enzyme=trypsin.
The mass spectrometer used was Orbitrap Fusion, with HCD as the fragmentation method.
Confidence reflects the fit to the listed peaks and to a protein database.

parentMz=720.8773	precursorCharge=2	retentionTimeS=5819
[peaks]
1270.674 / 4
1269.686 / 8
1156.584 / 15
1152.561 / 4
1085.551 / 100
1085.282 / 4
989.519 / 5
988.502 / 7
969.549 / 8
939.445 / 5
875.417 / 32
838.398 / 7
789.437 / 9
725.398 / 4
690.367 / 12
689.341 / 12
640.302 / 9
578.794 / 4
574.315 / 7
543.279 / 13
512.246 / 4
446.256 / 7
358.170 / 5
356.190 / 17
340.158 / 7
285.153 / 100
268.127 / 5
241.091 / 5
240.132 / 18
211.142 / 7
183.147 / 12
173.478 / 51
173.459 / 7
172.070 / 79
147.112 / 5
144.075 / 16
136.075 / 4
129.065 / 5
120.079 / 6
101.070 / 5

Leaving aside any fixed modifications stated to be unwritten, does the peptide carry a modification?
Yes. Mods: carbamylation on the N-terminus.

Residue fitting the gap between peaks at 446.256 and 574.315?
gap=128.059; residue=glutamine (Q); residue mass=128.059

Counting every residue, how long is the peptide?
12 amino acid residues.

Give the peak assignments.
101.070 is immonium Q, 144.075 is a1, 147.112 is y1, 172.070 is b1, 183.147 is int. PI-28, 211.142 is int. PI, 268.127 is b2-17, 285.153 is b2, 356.190 is b3, 446.256 is y4, 512.246 is int. PIWD, 543.279 is y9^2, 574.315 is y5, 578.794 is y10^2, 640.302 is int. PIWDQ, 689.341 is y6, 875.417 is y7, 988.502 is y8, 1085.551 is y9, 1156.584 is y10

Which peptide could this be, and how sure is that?
1) [Carbamyl]-QLAPIWDQLGEK - 0.90

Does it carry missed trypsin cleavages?
No missed sites.

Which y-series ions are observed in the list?
y1, y4, y5, y6, y7, y8, y9 and y10.

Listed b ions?
b1, b2 and b3.